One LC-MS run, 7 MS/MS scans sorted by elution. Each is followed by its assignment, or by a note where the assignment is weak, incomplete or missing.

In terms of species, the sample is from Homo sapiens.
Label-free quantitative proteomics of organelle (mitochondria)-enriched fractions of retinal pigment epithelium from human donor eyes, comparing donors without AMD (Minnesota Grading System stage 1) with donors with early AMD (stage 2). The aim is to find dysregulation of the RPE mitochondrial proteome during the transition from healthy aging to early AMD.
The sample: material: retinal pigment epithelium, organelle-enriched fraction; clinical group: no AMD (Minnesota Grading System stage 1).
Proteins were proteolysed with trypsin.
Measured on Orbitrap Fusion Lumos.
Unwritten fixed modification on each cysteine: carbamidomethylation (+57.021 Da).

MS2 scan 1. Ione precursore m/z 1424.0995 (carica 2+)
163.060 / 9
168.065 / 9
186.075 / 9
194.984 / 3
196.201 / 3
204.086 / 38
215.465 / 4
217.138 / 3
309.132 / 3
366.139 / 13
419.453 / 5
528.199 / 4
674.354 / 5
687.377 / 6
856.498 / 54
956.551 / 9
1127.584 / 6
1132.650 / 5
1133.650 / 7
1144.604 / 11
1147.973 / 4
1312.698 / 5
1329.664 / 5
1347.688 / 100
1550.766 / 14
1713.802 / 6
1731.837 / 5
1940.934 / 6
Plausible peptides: unassigned
Observed mass: 2846.184 Da

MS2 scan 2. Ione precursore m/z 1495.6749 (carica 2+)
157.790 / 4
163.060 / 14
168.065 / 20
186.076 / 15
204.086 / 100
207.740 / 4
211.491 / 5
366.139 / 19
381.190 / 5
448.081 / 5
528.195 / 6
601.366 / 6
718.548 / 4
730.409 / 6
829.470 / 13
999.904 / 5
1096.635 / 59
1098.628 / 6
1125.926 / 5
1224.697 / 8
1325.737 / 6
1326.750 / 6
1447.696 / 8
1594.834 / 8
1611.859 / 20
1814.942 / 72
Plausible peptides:
#1 AN[Glycan:HexNAc2Hex6]TTQPGIVEGGQVLK (confidence 0.90)
Monoisotopic mass: 2989.3385 Da
Observed mass: 2989.335 Da
Peak annotations:
- 168.065: HexNAc-2H2O oxonium
- 186.076: HexNAc-H2O oxonium
- 204.086: HexNAc oxonium
- 366.139: HexHexNAc oxonium
- 528.195: Hex2HexNAc oxonium
- 601.366: y6
- 730.409: y7
- 829.470: y8
- 1096.635: y11
- 1224.697: y12
- 1325.737: y13
- 1326.750: y13 iso1
- 1611.859: Y0
- 1814.942: Y1

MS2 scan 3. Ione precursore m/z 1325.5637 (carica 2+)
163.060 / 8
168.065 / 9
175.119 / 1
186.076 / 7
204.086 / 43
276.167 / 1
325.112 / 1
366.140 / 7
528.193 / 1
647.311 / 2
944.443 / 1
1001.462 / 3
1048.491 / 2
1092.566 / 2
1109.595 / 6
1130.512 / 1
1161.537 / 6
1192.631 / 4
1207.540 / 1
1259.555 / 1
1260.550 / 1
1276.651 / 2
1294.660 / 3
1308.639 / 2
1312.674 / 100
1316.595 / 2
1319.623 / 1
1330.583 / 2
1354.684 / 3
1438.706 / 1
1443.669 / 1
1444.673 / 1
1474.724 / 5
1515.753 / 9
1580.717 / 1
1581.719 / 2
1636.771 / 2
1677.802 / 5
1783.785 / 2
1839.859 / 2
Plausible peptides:
#1 GSLSYLN[Glycan:HexNAc2Hex7]VTR (confidence 0.90)
Monoisotopic mass: 2649.1162 Da
Observed mass: 2649.113 Da
Peak annotations:
- 168.065: HexNAc-2H2O oxonium
- 175.119: y1
- 186.076: HexNAc-H2O oxonium
- 204.086: HexNAc oxonium
- 276.167: y2
- 366.140: HexHexNAc oxonium
- 528.193: Hex2HexNAc oxonium
- 1001.462: Y5(2+)
- 1109.595: Y0
- 1312.674: Y1
- 1515.753: Y2
- 1677.802: Y3
- 1839.859: Y4

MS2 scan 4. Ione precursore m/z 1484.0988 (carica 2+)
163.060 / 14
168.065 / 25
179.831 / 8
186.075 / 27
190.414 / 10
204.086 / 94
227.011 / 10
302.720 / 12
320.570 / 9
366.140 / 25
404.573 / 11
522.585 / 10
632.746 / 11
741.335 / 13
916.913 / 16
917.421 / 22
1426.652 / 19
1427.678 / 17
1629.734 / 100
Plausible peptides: unidentified
Observed mass: 2966.183 Da

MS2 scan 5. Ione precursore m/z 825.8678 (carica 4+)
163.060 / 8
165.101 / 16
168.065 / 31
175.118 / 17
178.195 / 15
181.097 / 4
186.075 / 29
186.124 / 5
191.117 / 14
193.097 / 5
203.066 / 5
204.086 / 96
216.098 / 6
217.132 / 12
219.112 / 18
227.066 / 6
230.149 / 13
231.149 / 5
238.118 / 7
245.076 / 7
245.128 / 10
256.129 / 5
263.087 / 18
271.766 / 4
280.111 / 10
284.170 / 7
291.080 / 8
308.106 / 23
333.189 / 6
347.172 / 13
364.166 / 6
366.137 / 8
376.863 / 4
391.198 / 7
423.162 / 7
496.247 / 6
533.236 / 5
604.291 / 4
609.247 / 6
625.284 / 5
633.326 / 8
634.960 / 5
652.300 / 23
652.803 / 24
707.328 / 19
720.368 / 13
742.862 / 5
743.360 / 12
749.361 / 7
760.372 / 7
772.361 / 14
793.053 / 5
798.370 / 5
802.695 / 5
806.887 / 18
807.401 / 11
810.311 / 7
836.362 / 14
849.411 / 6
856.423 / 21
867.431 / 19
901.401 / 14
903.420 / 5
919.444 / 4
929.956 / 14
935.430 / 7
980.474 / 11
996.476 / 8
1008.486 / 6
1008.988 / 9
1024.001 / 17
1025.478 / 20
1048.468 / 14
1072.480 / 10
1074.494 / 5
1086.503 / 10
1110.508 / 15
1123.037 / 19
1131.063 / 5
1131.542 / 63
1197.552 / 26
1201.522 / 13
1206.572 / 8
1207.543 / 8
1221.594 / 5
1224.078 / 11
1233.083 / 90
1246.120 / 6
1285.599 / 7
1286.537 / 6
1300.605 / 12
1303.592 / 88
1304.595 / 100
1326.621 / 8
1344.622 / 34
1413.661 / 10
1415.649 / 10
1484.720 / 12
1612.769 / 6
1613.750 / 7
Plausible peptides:
#1 TNSTFVQALVEHVKEECDR with an N-glycan of about 1038 Da, composition not settled (confidence 0.90)
Observed mass: 3299.442 Da
Peak annotations:
- 168.065: HexNAc-2H2O oxonium
- 175.118: y1
- 186.075: HexNAc-H2O oxonium
- 204.086: HexNAc oxonium
- 216.098: b2
- 366.137: HexHexNAc oxonium
- 533.236: b5-18
- 742.862: y12(2+)
- 760.372: b7-18
- 798.370: y13-17(2+)
- 806.887: y13(2+)
- 836.362: y6
- 849.411: b8
- 856.423: y14(2+)
- 929.956: y15(2+)
- 935.430: y7
- 980.474: y16(2+)
- 1024.001: y17(2+)
- 1072.480: y8
- 1131.542: Y0(2+)
- 1201.522: y9
- 1233.083: Y1(2+)
- 1300.605: y10
- 1413.661: y11
- 1415.649: Y3(2+)
- 1484.720: y12
- 1612.769: y13

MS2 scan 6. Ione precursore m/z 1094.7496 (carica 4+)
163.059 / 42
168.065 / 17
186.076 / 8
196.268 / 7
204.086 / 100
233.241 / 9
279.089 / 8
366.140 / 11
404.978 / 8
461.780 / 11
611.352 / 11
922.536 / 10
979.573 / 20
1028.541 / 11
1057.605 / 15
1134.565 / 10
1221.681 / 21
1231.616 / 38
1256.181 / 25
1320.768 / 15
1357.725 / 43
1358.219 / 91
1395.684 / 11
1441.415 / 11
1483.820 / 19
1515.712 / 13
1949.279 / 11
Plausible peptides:
#1 ARPVITVNAGLEVYPSILNQDN[Glycan:HexNAc2Hex9]K (confidence 0.90)
Monoisotopic mass: 4374.9834 Da
Observed mass: 4374.969 Da
Peak annotations:
- 168.065: HexNAc-2H2O oxonium
- 186.076: HexNAc-H2O oxonium
- 204.086: HexNAc oxonium
- 366.140: HexHexNAc oxonium
- 461.780: b9(2+)
- 611.352: b12(2+)
- 922.536: b9
- 979.573: b10
- 1028.541: y9
- 1221.681: b12
- 1256.181: Y0(2+)
- 1320.768: b13
- 1357.725: Y1(2+)
- 1358.219: Y1(2+) iso1
- 1483.820: b14

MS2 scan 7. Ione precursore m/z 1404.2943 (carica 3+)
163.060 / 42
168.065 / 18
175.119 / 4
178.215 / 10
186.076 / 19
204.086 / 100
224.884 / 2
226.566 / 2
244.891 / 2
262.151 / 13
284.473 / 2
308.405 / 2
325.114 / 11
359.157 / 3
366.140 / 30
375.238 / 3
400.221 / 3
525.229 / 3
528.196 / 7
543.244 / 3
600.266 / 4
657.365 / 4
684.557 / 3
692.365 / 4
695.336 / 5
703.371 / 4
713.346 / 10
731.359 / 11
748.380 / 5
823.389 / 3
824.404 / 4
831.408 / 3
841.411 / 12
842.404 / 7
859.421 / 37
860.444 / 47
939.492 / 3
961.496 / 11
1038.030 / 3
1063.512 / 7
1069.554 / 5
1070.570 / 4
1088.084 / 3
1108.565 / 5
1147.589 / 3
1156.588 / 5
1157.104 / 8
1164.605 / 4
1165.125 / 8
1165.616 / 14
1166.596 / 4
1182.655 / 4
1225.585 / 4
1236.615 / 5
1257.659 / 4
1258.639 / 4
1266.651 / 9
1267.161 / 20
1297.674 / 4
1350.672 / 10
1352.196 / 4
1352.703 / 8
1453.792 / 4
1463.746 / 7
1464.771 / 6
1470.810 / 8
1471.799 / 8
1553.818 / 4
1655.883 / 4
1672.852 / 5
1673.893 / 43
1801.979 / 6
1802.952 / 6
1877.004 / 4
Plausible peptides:
#1 TAADTTGLQPILNQFTPANISR, glycosylated (about 1882 Da of glycan, composition uncertain) (confidence 0.90)
Observed mass: 4209.861 Da
Peak annotations:
- 168.065: HexNAc-2H2O oxonium
- 175.119: y1
- 186.076: HexNAc-H2O oxonium
- 204.086: HexNAc oxonium
- 262.151: y2
- 359.157: b4
- 366.140: HexHexNAc oxonium
- 375.238: y3
- 400.221: internal TGLQ
- 528.196: Hex2HexNAc oxonium
- 543.244: b6-18
- 600.266: b7-18
- 657.365: y6
- 713.346: b8-18
- 731.359: b8
- 841.411: b9-18
- 842.404: b9-17
- 859.421: b9
- 1069.554: b11
- 1070.570: y20-17(2+)
- 1147.589: y10
- 1165.125: Y0(2+)
- 1165.616: b12-17
- 1182.655: b12
- 1266.651: Y1(2+)
- 1267.161: Y1(2+) iso1
- 1453.792: y13-17
- 1470.810: y13
- 1553.818: b15-18
- 1672.852: b16